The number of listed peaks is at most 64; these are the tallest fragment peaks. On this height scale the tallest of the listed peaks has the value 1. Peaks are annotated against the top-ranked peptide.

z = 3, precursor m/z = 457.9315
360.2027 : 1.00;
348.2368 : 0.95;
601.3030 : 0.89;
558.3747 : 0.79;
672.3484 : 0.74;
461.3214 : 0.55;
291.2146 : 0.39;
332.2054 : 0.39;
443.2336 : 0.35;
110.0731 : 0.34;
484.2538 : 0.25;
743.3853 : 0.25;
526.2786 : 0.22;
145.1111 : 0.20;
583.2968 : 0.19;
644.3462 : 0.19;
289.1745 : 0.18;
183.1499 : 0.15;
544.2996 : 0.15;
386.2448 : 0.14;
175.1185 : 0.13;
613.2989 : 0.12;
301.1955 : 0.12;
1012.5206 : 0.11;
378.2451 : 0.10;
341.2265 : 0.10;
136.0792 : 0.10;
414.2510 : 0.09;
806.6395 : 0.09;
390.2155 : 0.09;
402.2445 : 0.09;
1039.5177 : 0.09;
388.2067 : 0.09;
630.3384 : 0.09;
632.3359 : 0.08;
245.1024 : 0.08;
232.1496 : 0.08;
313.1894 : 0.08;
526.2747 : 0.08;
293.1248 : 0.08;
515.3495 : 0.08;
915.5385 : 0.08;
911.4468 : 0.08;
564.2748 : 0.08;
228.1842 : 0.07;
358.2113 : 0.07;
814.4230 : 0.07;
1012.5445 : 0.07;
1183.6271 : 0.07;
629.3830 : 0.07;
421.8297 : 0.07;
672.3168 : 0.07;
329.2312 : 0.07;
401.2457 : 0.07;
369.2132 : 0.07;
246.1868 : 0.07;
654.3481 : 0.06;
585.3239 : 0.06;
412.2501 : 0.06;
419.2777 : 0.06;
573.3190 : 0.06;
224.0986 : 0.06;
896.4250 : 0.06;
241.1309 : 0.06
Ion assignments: y(1) +K(itraq4) = 291.2146; y(2) +G = 348.2368; y(3) +L = 461.3214; y(4) +P = 558.3747; y(7)^2 +AAA = 386.2448; y(9) +SG = 915.5385; b(3) +(itraq4)-SGA = 360.2027; b(6) +PSG = 601.3030; b(7) +A = 672.3484; b(8) +A = 743.3853; b(9) +A = 814.4230; b(5)-18 = 526.2747; b(6)-18 = 583.2968; a(3) = 332.2054; a(7) = 644.3462; cleaved tag = 145.1111
Suggested sequence: (itraq4)-SGAPSGAAAPLGK(itraq4)
Reliability: near certain
Other possibilities: none found
Calculated monoisotopic mass: 1370.7761 Da | Error: -2.5 ppm | Backbone bonds with an ion: 9 of 12 | Protein: Uncharacterized protein (DN052_08955, A0A2W1KMP3) | Position in protein: 103-115 | Neutral mass: 1370.773 Da

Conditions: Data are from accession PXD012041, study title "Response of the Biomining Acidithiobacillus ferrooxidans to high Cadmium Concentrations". Source species: Acidithiobacillus ferrooxidans ATCC 53993. Sample details: strain: ATCC 53993; material: cells; itraq mix: control (114), adapted to 100 mM CdSO4 (115), 60 min shock in 75 mM CdSO4 (116). Cleavage enzyme: trypsin. What were the spectra measured on? TripleTOF 5600.